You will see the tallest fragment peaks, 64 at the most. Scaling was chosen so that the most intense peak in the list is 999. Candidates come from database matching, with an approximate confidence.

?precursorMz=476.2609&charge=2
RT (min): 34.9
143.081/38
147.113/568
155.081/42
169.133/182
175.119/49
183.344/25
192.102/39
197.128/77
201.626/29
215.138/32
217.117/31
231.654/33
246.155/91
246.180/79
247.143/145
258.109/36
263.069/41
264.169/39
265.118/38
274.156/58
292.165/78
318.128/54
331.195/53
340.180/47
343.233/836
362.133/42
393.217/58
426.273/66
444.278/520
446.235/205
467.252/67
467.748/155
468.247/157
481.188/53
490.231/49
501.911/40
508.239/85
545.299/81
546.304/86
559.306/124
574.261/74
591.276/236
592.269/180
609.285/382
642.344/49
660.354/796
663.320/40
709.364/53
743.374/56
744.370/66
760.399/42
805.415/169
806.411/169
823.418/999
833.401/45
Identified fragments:
y1	147.113
y2	246.180
y3	343.233
y4	444.278
y5	559.306
y6	660.354
y7	823.418
b2	292.165
b3	393.217
b4	508.239
b5	609.285
b7	805.415
y4-H2O	426.273
y6-H2O	642.344
b2-H2O	274.156
b4-H2O	490.231
b5-H2O	591.276
a2	264.169
precursor-H2O++	467.252
precursor-NH3++	467.748
int PV-CO	169.133
int PV	197.128
int YT	265.118
int TDT	318.128
int YTDT	481.188
precursor-NH3++ M+1	468.247
b7 M+1	806.411
Likeliest peptide: KYTDTPVK (99%)
Molecular formula: C43H70N10O14
Monoisotopic mass: 950.5073 Da
Precursor error: -0.1 ppm
Intensity explained: 78%
Bonds covered: 7 of 7
Order not shown by the fragments: none

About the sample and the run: Sample details: organism: Methanomassiliicoccus luminyensis; strain: DSM 25720; material: cells; extract: whole cell extract; time: 10 days growth. Protease: trypsin. Spectra were recorded on Q Exactive using HCD fragmentation.